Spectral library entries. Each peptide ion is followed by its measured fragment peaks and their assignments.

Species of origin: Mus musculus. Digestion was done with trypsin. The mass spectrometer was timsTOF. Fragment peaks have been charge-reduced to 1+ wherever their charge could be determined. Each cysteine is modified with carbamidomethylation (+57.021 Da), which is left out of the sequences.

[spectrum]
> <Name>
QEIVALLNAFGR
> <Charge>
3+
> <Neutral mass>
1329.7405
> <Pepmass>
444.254
101.071 / 0.07 (a1)
110.072 / 0.06
112.087 / 0.07 (immonium R-17)
120.081 / 0.47 (immonium F)
129.102 / 0.09
133.086 / 0.11
136.076 / 0.06
143.118 / 0.09 (internal VA-28)
147.113 / 0.06
157.084 / 0.10
157.134 / 0.05
158.093 / 0.20 (y1-17)
158.154 / 0.06
165.091 / 0.09
167.055 / 0.14
171.113 / 0.05 (internal VA)
175.119 / 0.21 (y1)
183.113 / 0.05
185.164 / 0.07 (internal IV-28)
186.087 / 0.09 (internal NA)
199.180 / 0.06
201.124 / 0.06
209.117 / 0.05
213.160 / 0.07 (internal IV)
215.113 / 0.11 (y2-17)
228.135 / 0.08 (internal LN)
230.113 / 0.06 (a2)
232.140 / 0.23 (y2)
240.098 / 0.08 (b2-18)
242.148 / 0.07
258.109 / 0.17 (b2)
265.622 / 0.10
284.197 / 0.08 (internal IVA)
299.171 / 0.05 (internal LNA)
315.180 / 0.36
324.191 / 0.06 (internal EIV-18)
326.171 / 0.05
341.019 / 0.06
342.202 / 0.05 (internal EIV)
353.182 / 0.07 (b3-18)
354.166 / 0.10 (b3-17)
359.028 / 0.78
362.181 / 0.09 (y3-17)
371.194 / 0.21 (b3)
379.209 / 0.43 (y3)
401.218 / 0.06
425.241 / 0.05
427.305 / 0.06
428.214 / 0.09
442.226 / 0.10
450.246 / 0.47 (y4)
452.251 / 0.09 (b4-18)
453.234 / 0.15 (b4-17)
513.301 / 0.06 (a5)
523.288 / 0.17 (b5-18)
524.278 / 0.10
541.298 / 0.24 (b5)
547.262 / 0.36 (y5-17)
564.289 / 1.00 (y5)
575.257 / 0.07
654.383 / 0.09 (b6)
660.346 / 0.18 (y6-17)
677.372 / 0.17 (y6)
1237.458 / 0.08
Conf.: very strong, 99%

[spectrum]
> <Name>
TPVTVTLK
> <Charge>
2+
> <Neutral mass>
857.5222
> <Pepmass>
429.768
60.045 / 0.02
70.066 / 0.71 (immonium P)
72.082 / 0.37 (immonium V)
74.061 / 0.28 (a1)
84.045 / 0.19
84.081 / 0.27 (immonium K-17)
86.097 / 1.00 (immonium L/I)
87.056 / 0.04
88.040 / 0.05
101.071 / 0.06
102.055 / 0.07
110.072 / 0.07
120.081 / 0.14
127.050 / 0.04
127.087 / 0.05
129.066 / 0.02
129.102 / 0.29 (y1-18)
130.050 / 0.05
130.065 / 0.02
130.086 / 0.15 (y1-17)
136.076 / 0.12
141.102 / 0.02
143.118 / 0.05
147.077 / 0.11
147.113 / 0.22 (y1)
153.102 / 0.05
155.081 / 0.02
157.134 / 0.06
169.098 / 0.02
169.134 / 0.28 (internal PV-28)
171.113 / 0.25 (a2)
173.092 / 0.03
173.128 / 0.06 (internal VT-28)
175.119 / 0.09
183.113 / 0.04 (internal VT-18)
186.087 / 0.02
187.107 / 0.02
197.129 / 0.24 (internal PV)
199.108 / 0.17 (b2)
199.180 / 0.05
200.140 / 0.10
201.124 / 0.11 (internal VT)
215.139 / 0.11 (internal TL)
221.129 / 0.19
225.123 / 0.04
229.155 / 0.06
242.151 / 0.02
260.160 / 0.09
260.196 / 0.07 (y2)
272.172 / 0.12
274.188 / 0.05
280.167 / 0.04 (b3-18)
298.176 / 0.07 (b3)
359.028 / 0.08
361.244 / 0.08 (y3)
370.241 / 0.04 (y7-18(2+))
397.246 / 0.04 (internal PVTV)
403.230 / 0.06
460.312 / 0.02 (y4)
502.300 / 0.04
561.360 / 0.32 (y5)
617.325 / 0.06
660.430 / 0.20 (y6)
757.482 / 0.47 (y7)
Conf.: very strong, 99%